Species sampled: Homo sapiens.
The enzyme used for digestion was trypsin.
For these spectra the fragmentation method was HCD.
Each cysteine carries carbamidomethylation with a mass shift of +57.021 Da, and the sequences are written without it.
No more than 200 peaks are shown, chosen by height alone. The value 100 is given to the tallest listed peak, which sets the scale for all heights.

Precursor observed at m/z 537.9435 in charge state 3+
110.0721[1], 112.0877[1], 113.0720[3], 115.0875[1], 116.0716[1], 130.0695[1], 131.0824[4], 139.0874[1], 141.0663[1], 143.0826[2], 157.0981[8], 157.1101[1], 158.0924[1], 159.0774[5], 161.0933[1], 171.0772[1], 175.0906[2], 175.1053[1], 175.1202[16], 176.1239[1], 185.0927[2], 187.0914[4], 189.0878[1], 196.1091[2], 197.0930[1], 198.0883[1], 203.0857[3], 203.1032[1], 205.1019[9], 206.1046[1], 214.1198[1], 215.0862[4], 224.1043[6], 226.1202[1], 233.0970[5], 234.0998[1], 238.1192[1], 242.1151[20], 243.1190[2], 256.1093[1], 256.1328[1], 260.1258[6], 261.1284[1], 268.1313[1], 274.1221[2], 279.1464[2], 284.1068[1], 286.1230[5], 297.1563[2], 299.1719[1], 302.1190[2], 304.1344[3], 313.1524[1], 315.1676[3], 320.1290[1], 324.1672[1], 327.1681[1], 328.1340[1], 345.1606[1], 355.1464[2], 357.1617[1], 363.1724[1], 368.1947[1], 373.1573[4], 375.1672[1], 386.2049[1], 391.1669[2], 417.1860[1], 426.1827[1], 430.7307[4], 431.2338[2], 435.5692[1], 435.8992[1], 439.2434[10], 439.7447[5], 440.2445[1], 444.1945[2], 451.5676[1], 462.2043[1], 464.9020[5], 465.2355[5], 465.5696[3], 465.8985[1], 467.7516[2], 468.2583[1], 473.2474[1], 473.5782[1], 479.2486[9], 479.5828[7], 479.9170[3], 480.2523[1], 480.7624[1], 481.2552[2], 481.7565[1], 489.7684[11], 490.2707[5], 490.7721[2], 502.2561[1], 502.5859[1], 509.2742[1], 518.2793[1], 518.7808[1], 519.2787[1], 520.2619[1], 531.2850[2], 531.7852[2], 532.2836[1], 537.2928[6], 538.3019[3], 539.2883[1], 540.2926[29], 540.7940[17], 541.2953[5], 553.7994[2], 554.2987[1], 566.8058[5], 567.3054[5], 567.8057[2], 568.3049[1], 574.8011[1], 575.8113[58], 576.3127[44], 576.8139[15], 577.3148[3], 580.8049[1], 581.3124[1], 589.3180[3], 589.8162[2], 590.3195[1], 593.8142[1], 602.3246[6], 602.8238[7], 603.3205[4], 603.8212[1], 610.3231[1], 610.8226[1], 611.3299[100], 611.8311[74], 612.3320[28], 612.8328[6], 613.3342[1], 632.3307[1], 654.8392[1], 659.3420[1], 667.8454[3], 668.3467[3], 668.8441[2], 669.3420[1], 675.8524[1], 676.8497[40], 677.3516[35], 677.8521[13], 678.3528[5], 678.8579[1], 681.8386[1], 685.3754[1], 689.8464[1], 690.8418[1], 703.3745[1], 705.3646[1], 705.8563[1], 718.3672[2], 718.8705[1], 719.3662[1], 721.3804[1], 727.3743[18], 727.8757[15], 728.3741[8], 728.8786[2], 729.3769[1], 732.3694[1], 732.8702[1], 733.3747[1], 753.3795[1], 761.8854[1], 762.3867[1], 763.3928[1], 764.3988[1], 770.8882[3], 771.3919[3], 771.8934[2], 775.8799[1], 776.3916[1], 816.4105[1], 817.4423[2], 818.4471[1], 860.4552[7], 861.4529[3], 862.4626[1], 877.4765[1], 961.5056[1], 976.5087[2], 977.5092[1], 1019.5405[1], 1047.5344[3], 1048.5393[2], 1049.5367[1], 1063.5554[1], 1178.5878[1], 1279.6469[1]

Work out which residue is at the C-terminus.
Residue: arginine (R).

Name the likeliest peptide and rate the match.
ASTMAATTPSRPAGHR - almost certain

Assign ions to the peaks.
110.0721 -> imm. H, 112.0877 -> imm. R-NH3, 115.0875 -> AA-CO internal, 131.0824 -> a2, 141.0663 -> b2-H2O, 143.0826 -> AA internal, 157.0981 -> PS-CO internal, 157.1101 -> y1-H2O, 158.0924 -> y1-NH3, 159.0774 -> b2, 161.0933 -> ST-CO internal, 171.0772 -> ST-H2O internal, 175.0906 -> MA-CO internal, 175.1202 -> y1, 176.1239 -> y1 isotope, 185.0927 -> PS internal, 189.0878 -> ST internal, 203.0857 -> MA internal, 203.1032 -> TT internal, 205.1019 -> TM-CO internal, 206.1046 -> TM-CO internal isotope, 215.0862 -> TM-H2O internal, 226.1202 -> PAG internal, 233.0970 -> TM internal, 234.0998 -> TM internal isotope, 242.1151 -> b3-H2O, 243.1190 -> b3-H2O isotope, 260.1258 -> b3, 261.1284 -> b3 isotope, 274.1221 -> MAA internal, 286.1230 -> TMA-H2O internal, 302.1190 -> STM-H2O internal, 304.1344 -> TMA internal, 320.1290 -> STM internal, 363.1724 -> a4, 373.1573 -> b4-H2O, 391.1669 -> b4, 430.7307 -> y8-NH3^2+, 431.2338 -> y8-NH3^2+ isotope, 439.2434 -> y8^2+, 439.7447 -> y8^2+ isotope, 440.2445 -> y8^2+ 2nd isotope, 444.1945 -> b5-H2O, 451.5676 -> y13^3+, 462.2043 -> b5, 480.7624 -> y9-H2O^2+, 481.2552 -> y9-NH3^2+, 481.7565 -> y9-NH3^2+ isotope, 489.7684 -> y9^2+, 490.2707 -> y9^2+ isotope, 490.7721 -> y9^2+ 2nd isotope, 520.2619 -> y5-NH3, 531.2850 -> y10-H2O^2+, 531.7852 -> y10-H2O^2+ isotope, 532.2836 -> y10-H2O^2+ 2nd isotope, 540.2926 -> y10^2+, 540.7940 -> y10^2+ isotope, 541.2953 -> y10^2+ 2nd isotope, 566.8058 -> y11-H2O^2+, 567.3054 -> y11-H2O^2+ isotope, 567.8057 -> y11-H2O^2+ 2nd isotope, 568.3049 -> y11-H2O^2+ 3rd isotope, 575.8113 -> y11^2+, 576.3127 -> y11^2+ isotope, 576.8139 -> y11^2+ 2nd isotope, 577.3148 -> y11^2+ 3rd isotope, 602.3246 -> y12-H2O^2+, 602.8238 -> y12-H2O^2+ isotope, 603.3205 -> y12-H2O^2+ 2nd isotope, 603.8212 -> y12-H2O^2+ 3rd isotope, 611.3299 -> y12^2+, 611.8311 -> y12^2+ isotope, 612.3320 -> y12^2+ 2nd isotope, 612.8328 -> y12^2+ 3rd isotope, 667.8454 -> y13-H2O^2+, 668.3467 -> y13-H2O^2+ isotope, 668.8441 -> y13-H2O^2+ 2nd isotope, 669.3420 -> y13-H2O^2+ 3rd isotope, 676.8497 -> y13^2+, 677.3516 -> y13^2+ isotope, 677.8521 -> y13^2+ 2nd isotope, 678.3528 -> y13^2+ 3rd isotope, 718.3672 -> y14-H2O^2+, 718.8705 -> y14-H2O^2+ isotope, 719.3662 -> y14-H2O^2+ 2nd isotope, 727.3743 -> y14^2+, 727.8757 -> y14^2+ isotope, 728.3741 -> y14^2+ 2nd isotope, 728.8786 -> y14^2+ 3rd isotope, 761.8854 -> y15-H2O^2+, 770.8882 -> y15^2+, 771.3919 -> y15^2+ isotope, 771.8934 -> y15^2+ 2nd isotope, 860.4552 -> y8-NH3, 861.4529 -> y8-NH3 isotope, 862.4626 -> y8-NH3 2nd isotope, 877.4765 -> y8, 961.5056 -> y9-NH3